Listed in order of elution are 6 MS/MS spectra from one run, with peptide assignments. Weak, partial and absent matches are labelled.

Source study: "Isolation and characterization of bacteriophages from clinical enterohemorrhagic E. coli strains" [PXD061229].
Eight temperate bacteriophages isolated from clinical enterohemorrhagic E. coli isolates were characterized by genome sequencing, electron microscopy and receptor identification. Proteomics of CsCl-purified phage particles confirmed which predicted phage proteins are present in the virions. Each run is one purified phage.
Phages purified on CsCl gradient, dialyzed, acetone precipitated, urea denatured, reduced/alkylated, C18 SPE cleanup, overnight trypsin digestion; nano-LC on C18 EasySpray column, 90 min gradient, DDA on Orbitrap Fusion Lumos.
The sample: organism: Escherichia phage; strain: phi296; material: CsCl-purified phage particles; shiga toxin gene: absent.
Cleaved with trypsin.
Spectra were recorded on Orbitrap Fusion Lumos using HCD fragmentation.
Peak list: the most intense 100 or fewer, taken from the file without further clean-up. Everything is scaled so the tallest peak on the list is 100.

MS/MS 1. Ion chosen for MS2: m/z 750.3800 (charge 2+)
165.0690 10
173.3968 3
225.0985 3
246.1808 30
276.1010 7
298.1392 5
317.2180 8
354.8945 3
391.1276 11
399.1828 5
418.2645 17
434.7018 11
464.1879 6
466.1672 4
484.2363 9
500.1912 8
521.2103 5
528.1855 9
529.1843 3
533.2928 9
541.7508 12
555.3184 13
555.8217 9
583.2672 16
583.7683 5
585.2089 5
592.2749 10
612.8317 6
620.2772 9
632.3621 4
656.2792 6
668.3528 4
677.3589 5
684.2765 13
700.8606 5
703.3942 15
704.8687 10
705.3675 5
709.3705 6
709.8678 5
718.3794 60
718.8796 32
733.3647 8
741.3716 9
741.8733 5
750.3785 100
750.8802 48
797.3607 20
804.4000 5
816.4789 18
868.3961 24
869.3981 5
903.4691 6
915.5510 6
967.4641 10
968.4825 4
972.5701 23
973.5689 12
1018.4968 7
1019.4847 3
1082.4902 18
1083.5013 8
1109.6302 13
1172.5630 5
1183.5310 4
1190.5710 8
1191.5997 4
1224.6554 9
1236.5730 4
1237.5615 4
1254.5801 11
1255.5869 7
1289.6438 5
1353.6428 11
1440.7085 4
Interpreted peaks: 246.18 -> y2 +VK, 317.22 -> y3 +A, 418.26 -> y4 +T, 533.29 -> y5 +D, 632.36 -> y6 +V, 703.39 -> y7 +A, 816.48 -> y8 +I, 915.55 -> y9 +V, 972.57 -> y10 +G, 1109.63 -> y11 +H, 555.32 -> y11^2, 1224.66 -> y12 +D, 612.83 -> y12^2, 276.10 -> b2 +M[Oxidation]Q, 391.13 -> b3 +D, 528.19 -> b4 +H, 585.21 -> b5 +G, 684.28 -> b6 +V, 797.36 -> b7 +I, 399.18 -> b7^2, 868.40 -> b8 +A, 434.70 -> b8^2, 967.46 -> b9 +V, 484.24 -> b9^2, 1082.49 -> b10 +D, 541.75 -> b10^2, 1183.53 -> b11 +T, 592.27 -> b11^2, 1254.58 -> b12 +A, 1353.64 -> b13 +V, 668.35 -> y13-NH3^2, 464.19 -> b4-CH4SO, 521.21 -> b5-CH4SO, 620.28 -> b6-CH4SO, 733.36 -> b7-CH4SO, 804.40 -> b8-CH4SO, 903.47 -> b9-CH4SO, 1018.50 -> b10-CH4SO, 583.27 -> b11-H2O^2, 1190.57 -> b12-CH4SO, 1236.57 -> b12-H2O, 1289.64 -> b13-CH4SO, 500.19 -> a4, 656.28 -> a6, 718.38 -> prec-CH4SO^2, 741.37 -> prec-H2O^2, 750.38 -> prec^2, 529.18 -> b4+i, 555.82 -> y11^2+i, 583.77 -> b11-H2O^2+i, 718.88 -> prec-CH4SO^2+i, 741.87 -> prec-H2O^2+i, 750.88 -> prec^2+i, 869.40 -> b8+i, 973.57 -> y10+i, 1083.50 -> b10+i, 1255.59 -> b12+i
Candidate peptides:
* M[Oxidation]QDHGVIAVDTAVK, probability 0.99
Molecular formula: C63H106N18O22S
Measured neutral mass: 1498.745 Da

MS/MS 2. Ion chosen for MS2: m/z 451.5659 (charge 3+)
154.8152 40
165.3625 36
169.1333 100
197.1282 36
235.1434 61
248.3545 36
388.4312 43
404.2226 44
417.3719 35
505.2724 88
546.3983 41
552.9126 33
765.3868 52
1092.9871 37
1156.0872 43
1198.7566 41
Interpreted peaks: 404.22 -> y3 +TQR, 505.27 -> y4 +T, 765.39 -> y6 +PY, 235.14 -> a2
Candidate peptides:
* YVPVEPYTTQR, probability 0.90
Molecular formula: C62H93N15O19
Measured neutral mass: 1351.676 Da

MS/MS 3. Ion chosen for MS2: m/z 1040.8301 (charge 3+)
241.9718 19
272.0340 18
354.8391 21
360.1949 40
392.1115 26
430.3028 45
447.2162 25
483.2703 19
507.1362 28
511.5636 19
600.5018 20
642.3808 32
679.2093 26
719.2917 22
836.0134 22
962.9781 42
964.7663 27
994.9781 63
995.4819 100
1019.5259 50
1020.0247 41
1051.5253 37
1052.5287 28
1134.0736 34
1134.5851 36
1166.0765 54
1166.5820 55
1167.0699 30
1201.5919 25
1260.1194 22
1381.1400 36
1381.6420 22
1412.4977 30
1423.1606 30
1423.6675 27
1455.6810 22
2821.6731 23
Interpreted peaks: 430.30 -> y4, 642.38 -> y6 +PD, 994.98 -> y17^2, 1051.53 -> y18^2 +L, 1166.08 -> y20^2 +TQ, 1201.59 -> y21^2 +A, 1381.14 -> y24^2 +DED, 360.19 -> b3 +VIM[Oxidation], 719.29 -> b6 +DED, 962.98 -> y17-CH4SO^2, 1019.53 -> y18-CH4SO^2, 1134.07 -> y20-CH4SO^2, 392.11 -> internal M[Oxidation]DE, 507.14 -> internal M[Oxidation]DED, 995.48 -> y17^2+i, 1020.02 -> y18-CH4SO^2+i, 1134.59 -> y20-CH4SO^2+i, 1166.58 -> y20^2+i, 1381.64 -> y24^2+i
Candidate peptides:
* VIM[Oxidation]DEDATQLSDNDLM[Oxidation]EQIERPDGIIK, probability 0.45
* VIM[Oxidation]DEDATQLSDNDLM[Oxidation]EQLERPDGIIK, probability 0.45
The sequence fits with Ile and with Leu.
Measured neutral mass: 3119.468 Da

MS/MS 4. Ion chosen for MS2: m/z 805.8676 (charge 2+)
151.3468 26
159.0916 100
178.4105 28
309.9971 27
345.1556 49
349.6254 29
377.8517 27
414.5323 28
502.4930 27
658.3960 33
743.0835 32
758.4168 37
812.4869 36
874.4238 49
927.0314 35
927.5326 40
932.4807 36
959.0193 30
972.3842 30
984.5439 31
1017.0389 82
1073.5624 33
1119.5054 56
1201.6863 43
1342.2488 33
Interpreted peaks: 874.42 -> y8, 1119.51 -> y10 +NM, 345.16 -> b3 +TGW, 159.09 -> immonium W
Candidate peptides:
* TGWFNMGDLEGQQK, probability 0.60
Measured neutral mass: 1609.721 Da

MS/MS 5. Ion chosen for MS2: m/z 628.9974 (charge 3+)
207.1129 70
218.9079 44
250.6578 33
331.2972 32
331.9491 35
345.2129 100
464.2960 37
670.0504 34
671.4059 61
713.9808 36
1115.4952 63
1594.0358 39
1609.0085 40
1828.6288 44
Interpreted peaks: 345.21 -> y3 +PTK, 671.41 -> y6 +LNV, 1115.50 -> b10, 207.11 -> a2
Candidate peptides:
* AYDSLHDLAEVLNVPTK, probability 0.60
Measured neutral mass: 1883.970 Da

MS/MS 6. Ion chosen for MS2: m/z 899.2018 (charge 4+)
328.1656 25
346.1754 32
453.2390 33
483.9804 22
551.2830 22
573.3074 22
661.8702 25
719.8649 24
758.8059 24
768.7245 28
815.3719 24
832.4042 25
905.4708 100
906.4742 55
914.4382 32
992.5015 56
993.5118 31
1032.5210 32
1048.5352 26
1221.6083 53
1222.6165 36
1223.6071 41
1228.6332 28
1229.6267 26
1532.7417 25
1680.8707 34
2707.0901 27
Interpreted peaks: 551.28 -> y5, 905.47 -> y9, 453.24 -> y9^2, 992.50 -> y10 +S, 1221.61 -> y12 +TQ, 1032.52 -> b10, 1228.63 -> b12 +PV, 346.18 -> y7-H2O^2, 815.37 -> b8-NH3, 914.44 -> b9-NH3, 906.47 -> y9+i, 993.51 -> y10+i, 1222.62 -> y12+i, 1229.63 -> b12+i
Candidate peptides:
* FAGNNSLQVTPVIDGQDGTPFTLTQSPVSAFAADK, probability 0.60
Measured neutral mass: 3592.778 Da